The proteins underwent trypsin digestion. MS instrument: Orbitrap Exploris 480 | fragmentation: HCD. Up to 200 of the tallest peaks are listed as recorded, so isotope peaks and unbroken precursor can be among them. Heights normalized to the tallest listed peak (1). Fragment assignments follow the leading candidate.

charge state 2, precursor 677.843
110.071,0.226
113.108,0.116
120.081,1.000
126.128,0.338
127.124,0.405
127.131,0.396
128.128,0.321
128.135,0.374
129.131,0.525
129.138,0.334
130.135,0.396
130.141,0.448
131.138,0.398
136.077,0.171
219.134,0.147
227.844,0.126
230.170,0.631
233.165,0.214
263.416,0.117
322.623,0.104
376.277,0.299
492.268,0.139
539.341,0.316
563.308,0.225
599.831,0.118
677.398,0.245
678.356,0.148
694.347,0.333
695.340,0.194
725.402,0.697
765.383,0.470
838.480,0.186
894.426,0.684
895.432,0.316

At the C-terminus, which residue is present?
Valine, V.

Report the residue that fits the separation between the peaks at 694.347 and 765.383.
The gap comes to 71.036. The residue that fits is alanine (A), residue mass 71.037.

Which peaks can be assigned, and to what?
219.134: y2; 492.268: b2; 563.308: b3; 694.347: b4; 765.383: b5; 894.426: b6; 120.081: imm(F); 230.170: cleaved tag; 126.128: tag reporter; 127.124: tag reporter; 127.131: tag reporter; 128.128: tag reporter; 128.135: tag reporter; 129.131: tag reporter; 129.138: tag reporter; 130.135: tag reporter; 130.141: tag reporter; 131.138: tag reporter; 895.432: b6 isotope

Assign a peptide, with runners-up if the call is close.
* [TMT6plex]-FDAMAELETV | very strong

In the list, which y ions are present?
y2.

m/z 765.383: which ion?
That peak, m/z 765.383, is b5: the first 5 residues (FDAMA), charge 1+.

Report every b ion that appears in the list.
b2, b3, b4, b5 and b6.